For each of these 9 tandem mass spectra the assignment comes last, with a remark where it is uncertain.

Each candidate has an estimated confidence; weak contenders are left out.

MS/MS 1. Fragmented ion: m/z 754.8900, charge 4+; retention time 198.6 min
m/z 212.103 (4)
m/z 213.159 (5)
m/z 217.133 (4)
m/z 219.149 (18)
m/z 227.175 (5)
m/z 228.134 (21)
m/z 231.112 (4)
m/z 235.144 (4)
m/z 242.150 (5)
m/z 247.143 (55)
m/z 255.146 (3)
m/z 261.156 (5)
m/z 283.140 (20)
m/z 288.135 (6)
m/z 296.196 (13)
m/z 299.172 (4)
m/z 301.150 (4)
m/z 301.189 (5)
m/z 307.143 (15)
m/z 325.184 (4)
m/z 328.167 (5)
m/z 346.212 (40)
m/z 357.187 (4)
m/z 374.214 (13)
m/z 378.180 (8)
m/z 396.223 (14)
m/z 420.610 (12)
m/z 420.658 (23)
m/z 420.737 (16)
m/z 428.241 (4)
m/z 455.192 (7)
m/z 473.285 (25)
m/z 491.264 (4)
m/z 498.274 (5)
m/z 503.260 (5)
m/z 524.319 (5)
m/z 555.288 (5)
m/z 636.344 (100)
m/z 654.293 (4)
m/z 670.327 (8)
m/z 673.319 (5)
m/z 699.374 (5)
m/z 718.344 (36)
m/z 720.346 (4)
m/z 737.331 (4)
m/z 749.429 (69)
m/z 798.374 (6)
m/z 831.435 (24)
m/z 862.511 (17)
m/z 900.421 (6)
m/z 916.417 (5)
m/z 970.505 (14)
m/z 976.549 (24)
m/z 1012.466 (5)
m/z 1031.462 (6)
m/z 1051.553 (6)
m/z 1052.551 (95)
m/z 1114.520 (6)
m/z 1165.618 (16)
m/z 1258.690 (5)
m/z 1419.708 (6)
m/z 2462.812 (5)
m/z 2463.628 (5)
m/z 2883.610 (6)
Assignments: 374.214 -> y3 +QAR; 473.285 -> y4 +V; 636.344 -> y5 +Y; 749.429 -> y6 +L; 862.511 -> y7 +L; 976.549 -> y8 +N; 916.417 -> b7; 357.187 -> y3-NH3; 328.167 -> b5-H2O^2; 299.172 -> int VQA; 325.184 -> int PVQ
Best candidate: KFFYSDQNVDSRDPVQLNLLYVQAR with an M+1 precursor
Match probability: 60%
Alternatives: KFFYSDQN[Deamidated]VDSRDPVQLNLLYVQAR [30%]
The extra dalton could be deamidation or an isotope peak.

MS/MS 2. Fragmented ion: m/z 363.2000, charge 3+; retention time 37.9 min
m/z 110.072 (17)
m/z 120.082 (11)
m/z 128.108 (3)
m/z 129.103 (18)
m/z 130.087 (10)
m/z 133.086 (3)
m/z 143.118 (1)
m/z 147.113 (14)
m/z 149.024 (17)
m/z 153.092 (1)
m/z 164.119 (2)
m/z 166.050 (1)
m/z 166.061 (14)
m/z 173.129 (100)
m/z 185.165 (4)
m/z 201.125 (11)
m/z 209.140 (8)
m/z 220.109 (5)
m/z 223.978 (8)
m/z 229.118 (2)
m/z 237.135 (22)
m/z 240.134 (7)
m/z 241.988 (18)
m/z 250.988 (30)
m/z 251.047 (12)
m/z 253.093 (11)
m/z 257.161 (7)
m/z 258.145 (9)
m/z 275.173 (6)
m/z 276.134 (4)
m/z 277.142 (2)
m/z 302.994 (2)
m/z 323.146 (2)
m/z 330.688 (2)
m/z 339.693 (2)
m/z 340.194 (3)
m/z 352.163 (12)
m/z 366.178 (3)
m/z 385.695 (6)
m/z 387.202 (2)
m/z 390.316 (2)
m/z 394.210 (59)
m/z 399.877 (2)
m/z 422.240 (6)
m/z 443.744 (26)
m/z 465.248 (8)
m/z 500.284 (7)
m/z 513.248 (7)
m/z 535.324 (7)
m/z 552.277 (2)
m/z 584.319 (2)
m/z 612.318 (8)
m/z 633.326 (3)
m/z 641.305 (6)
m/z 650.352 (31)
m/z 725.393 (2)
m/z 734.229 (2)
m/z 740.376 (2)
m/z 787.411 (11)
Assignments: 147.113 -> y1 +K; 275.173 -> y2 +Q; 422.240 -> y3 +F; 535.324 -> y4 +L; 650.352 -> y5 +D; 787.411 -> y6 +H; 394.210 -> y6^2; 443.744 -> y7^2 +V; 500.284 -> y8^2 +L; 201.125 -> b2 +SL; 552.277 -> b5 +VHD; 129.103 -> y1-H2O; 130.087 -> y1-NH3; 257.161 -> y2-H2O; 258.145 -> y2-NH3; 633.326 -> y5-NH3; 385.695 -> y6-NH3^2; 173.129 -> a2; 209.140 -> int VH-CO; 229.118 -> int DL; 237.135 -> int VH; 253.093 -> int HD; 276.134 -> int FQ; 352.163 -> int VHD; 366.178 -> int HDL; 465.248 -> int LVHD; 513.248 -> int HDLF; 110.072 -> Imm-H; 120.082 -> Imm-F
Best candidate: SLVHDLFQK with an M+1 precursor
Match probability: 90%
Stretches of unproven order: none

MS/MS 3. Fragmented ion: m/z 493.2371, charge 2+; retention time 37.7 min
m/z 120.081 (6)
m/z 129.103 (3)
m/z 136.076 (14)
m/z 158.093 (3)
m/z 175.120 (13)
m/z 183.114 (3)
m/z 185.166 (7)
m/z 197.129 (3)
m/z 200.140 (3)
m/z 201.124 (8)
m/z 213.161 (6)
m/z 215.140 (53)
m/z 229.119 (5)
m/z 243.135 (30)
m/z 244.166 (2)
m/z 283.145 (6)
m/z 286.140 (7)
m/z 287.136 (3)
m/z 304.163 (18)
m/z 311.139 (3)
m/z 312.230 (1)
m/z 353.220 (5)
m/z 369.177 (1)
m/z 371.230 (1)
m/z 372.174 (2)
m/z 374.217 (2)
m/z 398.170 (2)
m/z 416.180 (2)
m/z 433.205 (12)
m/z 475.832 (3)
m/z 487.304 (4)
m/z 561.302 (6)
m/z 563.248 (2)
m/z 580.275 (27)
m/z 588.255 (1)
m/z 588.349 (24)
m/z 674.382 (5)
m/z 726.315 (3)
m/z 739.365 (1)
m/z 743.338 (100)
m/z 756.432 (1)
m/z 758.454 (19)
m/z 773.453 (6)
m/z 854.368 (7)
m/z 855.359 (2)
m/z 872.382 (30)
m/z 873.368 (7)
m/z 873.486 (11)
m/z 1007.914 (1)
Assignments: 175.120 -> y1 +R; 304.163 -> y2 +E; 433.205 -> y3 +E; 580.275 -> y4 +F; 743.338 -> y5 +Y; 372.174 -> y5^2; 872.382 -> y6 +E; 243.135 -> b2 +LE; 158.093 -> y1-NH3; 287.136 -> y2-NH3; 416.180 -> y3-NH3; 563.248 -> y4-NH3; 726.315 -> y5-NH3; 854.368 -> y6-H2O; 855.359 -> y6-NH3; 215.140 -> a2; 283.145 -> int YF-CO; 311.139 -> int YF; 120.081 -> Imm-F; 136.076 -> Imm-Y
Best candidate: LEYFEER
Match probability: 99%
Stretches of unproven order: none

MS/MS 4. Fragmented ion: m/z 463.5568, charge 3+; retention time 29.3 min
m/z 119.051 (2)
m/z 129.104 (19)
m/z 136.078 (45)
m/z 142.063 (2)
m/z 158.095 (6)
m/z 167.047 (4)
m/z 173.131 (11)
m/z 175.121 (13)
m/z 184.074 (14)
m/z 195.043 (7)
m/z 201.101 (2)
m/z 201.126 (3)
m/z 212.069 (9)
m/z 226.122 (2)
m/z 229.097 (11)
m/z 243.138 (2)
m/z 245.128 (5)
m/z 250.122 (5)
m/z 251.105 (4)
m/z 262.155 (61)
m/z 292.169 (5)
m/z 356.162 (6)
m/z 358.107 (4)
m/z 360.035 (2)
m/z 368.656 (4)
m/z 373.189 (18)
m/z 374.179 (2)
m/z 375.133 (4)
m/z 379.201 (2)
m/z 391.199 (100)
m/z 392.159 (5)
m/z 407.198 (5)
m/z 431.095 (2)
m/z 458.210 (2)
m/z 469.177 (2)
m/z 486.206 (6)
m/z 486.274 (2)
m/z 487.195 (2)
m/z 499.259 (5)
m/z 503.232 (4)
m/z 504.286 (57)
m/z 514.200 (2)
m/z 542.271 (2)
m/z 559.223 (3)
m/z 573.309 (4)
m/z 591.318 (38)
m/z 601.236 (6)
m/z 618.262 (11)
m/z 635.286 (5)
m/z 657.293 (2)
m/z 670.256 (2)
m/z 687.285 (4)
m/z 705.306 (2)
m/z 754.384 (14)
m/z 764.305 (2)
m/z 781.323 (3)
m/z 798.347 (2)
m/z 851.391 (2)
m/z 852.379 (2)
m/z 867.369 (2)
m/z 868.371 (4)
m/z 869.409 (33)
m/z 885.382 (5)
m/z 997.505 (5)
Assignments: 175.121 -> y1 +R; 262.155 -> y2 +S; 391.199 -> y3 +E; 504.286 -> y4 +L; 591.318 -> y5 +S; 754.384 -> y6 +Y; 869.409 -> y7 +D; 997.505 -> y8 +K; 499.259 -> y8^2; 229.097 -> b2 +NN; 392.159 -> b3 +Y; 635.286 -> b5 +KD; 798.347 -> b6 +Y; 885.382 -> b7 +S; 158.095 -> y1-NH3; 245.128 -> y2-NH3; 373.189 -> y3-H2O; 486.274 -> y4-H2O; 573.309 -> y5-H2O; 851.391 -> y7-H2O; 852.379 -> y7-NH3; 212.069 -> b2-NH3; 375.133 -> b3-NH3; 503.232 -> b4-NH3; 618.262 -> b5-NH3; 781.323 -> b6-NH3; 867.369 -> b7-H2O; 201.101 -> a2; 173.131 -> int SL-CO; 201.126 -> int SL; 243.138 -> int LE; 251.105 -> int YS; 292.169 -> int YK; 407.198 -> int YKD; 136.078 -> Imm-Y
Best candidate: NNYKDYSLESR
Match probability: 99%
Stretches of unproven order: none

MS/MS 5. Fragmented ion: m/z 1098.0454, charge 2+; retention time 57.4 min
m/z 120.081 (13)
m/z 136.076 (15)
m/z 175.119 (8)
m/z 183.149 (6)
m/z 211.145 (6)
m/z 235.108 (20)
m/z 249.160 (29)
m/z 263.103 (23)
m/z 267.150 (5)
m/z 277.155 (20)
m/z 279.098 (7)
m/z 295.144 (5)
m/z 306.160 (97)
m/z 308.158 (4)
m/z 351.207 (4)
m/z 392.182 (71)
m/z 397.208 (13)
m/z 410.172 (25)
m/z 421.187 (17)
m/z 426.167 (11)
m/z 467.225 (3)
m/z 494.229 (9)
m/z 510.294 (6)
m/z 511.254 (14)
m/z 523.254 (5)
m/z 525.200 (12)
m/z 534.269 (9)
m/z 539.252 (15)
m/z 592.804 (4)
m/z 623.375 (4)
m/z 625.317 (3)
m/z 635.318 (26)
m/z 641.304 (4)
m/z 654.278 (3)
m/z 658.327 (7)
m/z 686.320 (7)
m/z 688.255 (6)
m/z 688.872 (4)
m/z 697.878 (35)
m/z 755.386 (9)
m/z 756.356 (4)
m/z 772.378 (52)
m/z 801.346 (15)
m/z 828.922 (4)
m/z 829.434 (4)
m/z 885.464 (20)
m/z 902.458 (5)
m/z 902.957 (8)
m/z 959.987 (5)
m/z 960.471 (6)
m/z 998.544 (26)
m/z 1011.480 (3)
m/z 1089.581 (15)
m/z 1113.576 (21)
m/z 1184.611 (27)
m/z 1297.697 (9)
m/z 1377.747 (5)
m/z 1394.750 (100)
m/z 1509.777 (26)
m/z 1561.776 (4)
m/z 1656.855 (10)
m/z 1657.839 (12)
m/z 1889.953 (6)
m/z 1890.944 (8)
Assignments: 175.119 -> y1 +R; 306.160 -> y2 +M; 421.187 -> y3 +D; 534.269 -> y4 +I; 635.318 -> y5 +T; 772.378 -> y6 +H; 885.464 -> y7 +I; 998.544 -> y8 +L; 1113.576 -> y9 +D; 1184.611 -> y10 +A; 592.804 -> y10^2; 1297.697 -> y11 +I; 1394.750 -> y12 +P; 697.878 -> y12^2; 1509.777 -> y13 +D; 755.386 -> y13^2; 1656.855 -> y14 +F; 828.922 -> y14^2; 902.458 -> y15^2 +F; 277.155 -> b2 +LY; 392.182 -> b3 +D; 539.252 -> b4 +F; 686.320 -> b5 +F; 801.346 -> b6 +D; 1011.480 -> b8 +PI; 1889.953 -> b16; 688.872 -> y12-H2O^2; 249.160 -> a2; 511.254 -> a4; 658.327 -> a5; 183.149 -> int PI-CO; 211.145 -> int PI; 235.108 -> int DF-CO; 263.103 -> int DF; 267.150 -> int FF-CO; 279.098 -> int YD; 295.144 -> int FF; 397.208 -> int DPIA; 410.172 -> int DFF; 426.167 -> int YDF; 467.225 -> int HTID; 510.294 -> int PIADL; 525.200 -> int DFFD; 623.375 -> int PIADLI; 120.081 -> Imm-F; 136.076 -> Imm-Y; 902.957 -> y15^2 iso1; 1890.944 -> b16 iso1
Best candidate: LYDFFDPIADLIHTIDMR
Match probability: 99%
Stretches of unproven order: L1-Y2

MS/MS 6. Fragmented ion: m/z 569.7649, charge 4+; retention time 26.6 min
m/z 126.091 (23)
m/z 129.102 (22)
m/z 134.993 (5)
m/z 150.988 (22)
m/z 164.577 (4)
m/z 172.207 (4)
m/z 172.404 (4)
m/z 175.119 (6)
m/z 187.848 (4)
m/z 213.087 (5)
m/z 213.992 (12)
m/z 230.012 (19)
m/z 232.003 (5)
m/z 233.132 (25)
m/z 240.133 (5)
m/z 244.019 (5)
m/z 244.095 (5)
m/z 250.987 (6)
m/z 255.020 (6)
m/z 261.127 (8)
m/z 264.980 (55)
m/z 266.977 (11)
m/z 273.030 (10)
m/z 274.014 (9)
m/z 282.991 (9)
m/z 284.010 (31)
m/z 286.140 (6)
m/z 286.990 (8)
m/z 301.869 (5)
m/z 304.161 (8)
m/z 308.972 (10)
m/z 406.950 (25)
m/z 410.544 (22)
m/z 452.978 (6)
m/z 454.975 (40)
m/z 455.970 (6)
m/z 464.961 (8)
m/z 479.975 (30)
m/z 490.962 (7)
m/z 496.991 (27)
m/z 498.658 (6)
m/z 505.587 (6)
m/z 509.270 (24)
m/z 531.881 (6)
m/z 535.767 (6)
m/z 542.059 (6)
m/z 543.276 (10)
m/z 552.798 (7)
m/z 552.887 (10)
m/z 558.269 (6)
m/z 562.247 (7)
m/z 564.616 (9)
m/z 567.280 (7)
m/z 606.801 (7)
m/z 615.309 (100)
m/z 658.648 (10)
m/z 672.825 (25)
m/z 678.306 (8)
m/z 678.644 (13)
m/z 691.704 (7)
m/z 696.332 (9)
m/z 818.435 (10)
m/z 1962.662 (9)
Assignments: 175.119 -> y1 +R; 304.161 -> y2 +E; 562.247 -> y4 +EE; 818.435 -> y6 +KK; 509.270 -> y8^2 +AQ; 615.309 -> y10^2 +PD; 410.544 -> y10^3; 672.825 -> y11^2 +D; 479.975 -> y16^4; 658.648 -> y17^3 +G; 696.332 -> y18^3 +L; 558.269 -> y9-NH3^2; 606.801 -> y10-NH3^2; 244.095 -> int GGE
Best candidate: [Acetyl]-M[Oxidation]LGGEEEKDPDAQKKEEER
Match probability: 98%
Stretches of unproven order: G4-K8, P10-D11, A12-Q13

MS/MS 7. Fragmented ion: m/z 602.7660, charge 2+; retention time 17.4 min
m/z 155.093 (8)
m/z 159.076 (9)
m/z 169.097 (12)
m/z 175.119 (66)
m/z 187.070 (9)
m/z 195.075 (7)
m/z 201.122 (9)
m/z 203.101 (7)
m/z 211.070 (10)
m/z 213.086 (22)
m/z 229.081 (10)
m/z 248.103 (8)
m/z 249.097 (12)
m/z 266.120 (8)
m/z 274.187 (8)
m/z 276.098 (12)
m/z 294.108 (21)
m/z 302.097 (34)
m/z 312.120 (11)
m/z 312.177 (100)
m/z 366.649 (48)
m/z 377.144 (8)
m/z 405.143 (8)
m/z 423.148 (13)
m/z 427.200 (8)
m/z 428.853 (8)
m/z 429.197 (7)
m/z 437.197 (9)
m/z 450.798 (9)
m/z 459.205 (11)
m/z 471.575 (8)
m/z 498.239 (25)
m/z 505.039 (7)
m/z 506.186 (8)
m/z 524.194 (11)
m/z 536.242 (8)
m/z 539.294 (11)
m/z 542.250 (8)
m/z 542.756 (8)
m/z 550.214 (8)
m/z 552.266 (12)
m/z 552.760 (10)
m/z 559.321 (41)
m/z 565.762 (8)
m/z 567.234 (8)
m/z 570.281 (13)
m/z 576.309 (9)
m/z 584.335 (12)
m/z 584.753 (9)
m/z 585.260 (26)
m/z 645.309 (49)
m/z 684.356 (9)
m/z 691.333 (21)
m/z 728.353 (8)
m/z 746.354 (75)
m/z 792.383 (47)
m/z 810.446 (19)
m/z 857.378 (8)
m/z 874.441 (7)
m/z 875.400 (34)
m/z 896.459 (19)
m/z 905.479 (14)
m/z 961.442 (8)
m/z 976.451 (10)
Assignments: 175.119 -> y1 +R; 312.177 -> y2 +H; 427.200 -> y3 +D; 498.239 -> y4 +A; 645.309 -> y5 +F; 746.354 -> y6 +T; 875.400 -> y7 +E; 976.451 -> y8 +T; 229.081 -> b2 +[Acetyl]-EG; 728.353 -> y6-H2O; 429.197 -> y7-H2O^2; 211.070 -> b2-H2O; 312.120 -> b3-H2O
Best candidate: [Acetyl]-EGTETFADHR
Match probability: 99%
Stretches of unproven order: E1-G2

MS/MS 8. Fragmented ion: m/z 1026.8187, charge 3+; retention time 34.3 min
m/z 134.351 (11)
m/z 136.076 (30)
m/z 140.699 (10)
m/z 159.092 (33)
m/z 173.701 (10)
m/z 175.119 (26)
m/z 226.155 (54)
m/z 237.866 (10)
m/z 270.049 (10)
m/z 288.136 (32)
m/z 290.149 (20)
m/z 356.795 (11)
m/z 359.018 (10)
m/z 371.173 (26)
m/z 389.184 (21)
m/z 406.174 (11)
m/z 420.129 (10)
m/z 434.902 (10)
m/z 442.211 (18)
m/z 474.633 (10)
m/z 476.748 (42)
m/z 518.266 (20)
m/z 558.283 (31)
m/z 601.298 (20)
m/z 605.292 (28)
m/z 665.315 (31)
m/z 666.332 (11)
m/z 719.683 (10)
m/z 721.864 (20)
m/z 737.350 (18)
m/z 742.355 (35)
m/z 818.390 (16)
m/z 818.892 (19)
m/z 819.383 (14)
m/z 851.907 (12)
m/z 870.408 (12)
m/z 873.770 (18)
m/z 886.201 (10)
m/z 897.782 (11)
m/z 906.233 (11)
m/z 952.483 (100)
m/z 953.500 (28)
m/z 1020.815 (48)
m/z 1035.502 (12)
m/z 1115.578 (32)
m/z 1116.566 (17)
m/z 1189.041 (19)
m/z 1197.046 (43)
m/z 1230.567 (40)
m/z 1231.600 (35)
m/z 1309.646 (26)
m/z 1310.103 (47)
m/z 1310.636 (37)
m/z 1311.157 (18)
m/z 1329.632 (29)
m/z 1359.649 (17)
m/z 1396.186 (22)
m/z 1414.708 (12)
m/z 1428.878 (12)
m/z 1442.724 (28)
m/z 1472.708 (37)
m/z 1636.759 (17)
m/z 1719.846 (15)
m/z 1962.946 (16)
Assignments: 175.119 -> y1 +R; 290.149 -> y2 +D; 518.266 -> y4 +VE; 605.292 -> y5 +S; 742.355 -> y6 +H; 952.483 -> y8 +PI; 476.748 -> y8^2; 558.283 -> y9^2 +Y; 1230.567 -> y10 +D; 1472.708 -> y12 +NQ; 818.390 -> y13^2 +Y; 1197.046 -> y20^2; 1309.646 -> y22^2 +PK; 288.136 -> b2 +WT; 389.184 -> b3 +T; 1329.632 -> b12; 665.315 -> b12^2; 1442.724 -> b13 +L; 721.864 -> b13^2; 1719.846 -> b15 +YN; 371.173 -> b3-H2O; 442.211 -> b4-H2O; 851.907 -> b15-NH3^2; 1414.708 -> a13; 1020.815 -> p-NH3^3; 226.155 -> int PK; 406.174 -> int YNQ; 136.076 -> Imm-Y; 159.092 -> Imm-W; 818.892 -> y13^2 iso1
Best candidate: WTTAPKPTMADELYNQDYPIHSVEDR with an M+1 precursor
Match probability: 90%
Stretches of unproven order: W1-T2, P5-K6, P7-E12, P19-I20, V23-E24

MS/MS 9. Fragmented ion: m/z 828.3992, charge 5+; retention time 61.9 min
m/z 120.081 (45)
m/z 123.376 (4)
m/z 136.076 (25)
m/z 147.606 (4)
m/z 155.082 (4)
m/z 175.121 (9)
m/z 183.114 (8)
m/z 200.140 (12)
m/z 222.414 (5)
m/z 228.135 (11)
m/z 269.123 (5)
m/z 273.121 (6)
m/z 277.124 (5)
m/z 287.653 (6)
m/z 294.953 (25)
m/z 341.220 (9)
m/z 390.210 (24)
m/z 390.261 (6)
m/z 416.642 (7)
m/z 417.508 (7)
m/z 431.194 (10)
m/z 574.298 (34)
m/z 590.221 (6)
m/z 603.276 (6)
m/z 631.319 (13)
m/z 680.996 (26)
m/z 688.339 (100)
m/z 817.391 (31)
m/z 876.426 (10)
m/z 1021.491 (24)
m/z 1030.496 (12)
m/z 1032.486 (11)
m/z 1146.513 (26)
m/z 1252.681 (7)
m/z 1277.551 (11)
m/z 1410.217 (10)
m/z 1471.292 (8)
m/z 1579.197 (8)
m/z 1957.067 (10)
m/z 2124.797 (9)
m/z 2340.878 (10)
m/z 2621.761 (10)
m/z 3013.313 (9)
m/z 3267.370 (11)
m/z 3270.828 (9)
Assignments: 175.121 -> y1 +R; 390.210 -> y3 +SQ; 574.298 -> y5 +PS; 287.653 -> y5^2; 631.319 -> y6 +G; 688.339 -> y7 +G; 817.391 -> y8 +E; 1032.486 -> y10 +SQ; 1146.513 -> y11 +N; 1277.551 -> y12 +M; 228.135 -> b2 +QV; 431.194 -> b4-NH3; 876.426 -> b8-NH3; 1021.491 -> b19-NH3^2; 200.140 -> a2; 155.082 -> int GP; 273.121 -> int SNA; 341.220 -> int LNI; 120.081 -> Imm-F; 136.076 -> Imm-Y
Best candidate: QVYGLNFASKEEATTFSNAMLFALNIMNSQEGGPSSQR
Match probability: 90%
Stretches of unproven order: Q1-V2, Y3-I26, S29-Q30, P34-S35, S36-Q37

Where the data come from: Source species: Homo sapiens. The digest was prepared with trypsin. Fragmentation by HCD.